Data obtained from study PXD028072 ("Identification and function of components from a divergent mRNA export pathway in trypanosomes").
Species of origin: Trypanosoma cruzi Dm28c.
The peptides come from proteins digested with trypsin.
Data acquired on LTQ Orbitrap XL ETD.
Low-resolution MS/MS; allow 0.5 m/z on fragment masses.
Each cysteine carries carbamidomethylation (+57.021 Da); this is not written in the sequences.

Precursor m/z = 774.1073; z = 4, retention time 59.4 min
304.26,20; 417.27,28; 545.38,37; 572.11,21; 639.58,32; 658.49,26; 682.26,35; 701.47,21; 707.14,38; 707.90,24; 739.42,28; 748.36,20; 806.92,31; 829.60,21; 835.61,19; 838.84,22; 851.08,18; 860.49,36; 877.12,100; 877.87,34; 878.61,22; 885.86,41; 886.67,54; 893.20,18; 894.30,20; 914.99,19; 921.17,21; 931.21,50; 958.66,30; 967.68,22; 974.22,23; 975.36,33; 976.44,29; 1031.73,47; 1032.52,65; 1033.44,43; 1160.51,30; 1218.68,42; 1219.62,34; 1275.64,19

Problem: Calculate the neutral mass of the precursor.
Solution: With 1.00728 as the proton mass, (m/z − 1.00728) × 4 = 3092.400 Da.

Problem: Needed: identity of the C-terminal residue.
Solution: R, arginine.

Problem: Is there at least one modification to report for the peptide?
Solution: Nope.

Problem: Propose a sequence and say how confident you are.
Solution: FWEVISDEHGVDPTGTYQGDSDLQLER - 0.99

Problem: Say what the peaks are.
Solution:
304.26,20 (y2); 417.27,28 (y3); 545.38,37 (y4); 572.11,21 (?); 639.58,32 (?); 658.49,26 (y5); 682.26,35 (?); 701.47,21 (?); 707.14,38 (?); 707.90,24 (?); 739.42,28 (?); 748.36,20 (?); 806.92,31 (b14^2); 829.60,21 (?); 835.61,19 (b15^2); 838.84,22 (?); 851.08,18 (?); 860.49,36 (y7); 877.12,100 (?); 877.87,34 (?); 878.61,22 (?); 885.86,41 (b16^2); 886.67,54 (?); 893.20,18 (?); 894.30,20 (?); 914.99,19 (?); 921.17,21 (y25^3); 931.21,50 (?); 958.66,30 (?); 967.68,22 (b17^2); 974.22,23 (?); 975.36,33 (y8); 976.44,29 (?); 1031.73,47 (b18^2); 1032.52,65 (y9); 1033.44,43 (y9 13C); 1160.51,30 (y10); 1218.68,42 (b22^2); 1219.62,34 (?); 1275.64,19 (?)